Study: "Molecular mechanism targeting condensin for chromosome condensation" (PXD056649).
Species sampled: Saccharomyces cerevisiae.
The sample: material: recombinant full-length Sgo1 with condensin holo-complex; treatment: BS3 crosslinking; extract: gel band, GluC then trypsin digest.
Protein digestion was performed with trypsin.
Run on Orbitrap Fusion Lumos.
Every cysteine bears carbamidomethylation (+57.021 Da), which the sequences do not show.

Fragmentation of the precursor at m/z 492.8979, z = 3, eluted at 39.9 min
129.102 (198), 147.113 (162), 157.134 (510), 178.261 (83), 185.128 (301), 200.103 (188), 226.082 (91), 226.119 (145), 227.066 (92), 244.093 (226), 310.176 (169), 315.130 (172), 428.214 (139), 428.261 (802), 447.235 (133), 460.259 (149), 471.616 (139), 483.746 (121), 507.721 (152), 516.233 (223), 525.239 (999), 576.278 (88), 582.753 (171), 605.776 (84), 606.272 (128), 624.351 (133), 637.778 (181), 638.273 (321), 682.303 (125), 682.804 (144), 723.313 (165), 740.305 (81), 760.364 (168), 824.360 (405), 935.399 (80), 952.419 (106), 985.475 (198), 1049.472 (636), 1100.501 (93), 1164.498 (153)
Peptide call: LAQDPQTM(ox)EHYK - near certain, 99%
Modifications: oxidation on M8; Formula: C63H97N17O22S; Theoretical neutral mass: 1475.6715 Da; Precursor error: +0.3 ppm; Backbone bonds with an ion: 11 of 11; Neutral mass: 1475.672 Da; Termini: one end was not made by the enzyme; Order not fixed by the main ion series: none
Peak annotations: 129.10 [y1-18]; 147.11 [y1]; 157.13 [a2]; 185.13 [b2]; 200.10 [internal AQ]; 226.12 [internal PQ]; 244.09 [internal QD]; 310.18 [y2]; 315.13 [internal AQD]; 428.21 [b4]; 447.24 [y3]; 516.23 [y8-18(2+)]; 525.24 [y8(2+)]; 576.28 [y4]; 582.75 [y9(2+)]; 637.78 [y10-18(2+)]; 638.27 [y10-17(2+)]; 682.30 [y11(2+)]; 682.80 [y11(2+) isotope]; 723.31 [y5]; 740.31 [internal PQTM(ox)EH]; 760.36 [y6-64]; 824.36 [y6]; 935.40 [y7-17]; 952.42 [y7]; 985.48 [y8-64]; 1049.47 [y8]; 1100.50 [y9-64]; 1164.50 [y9]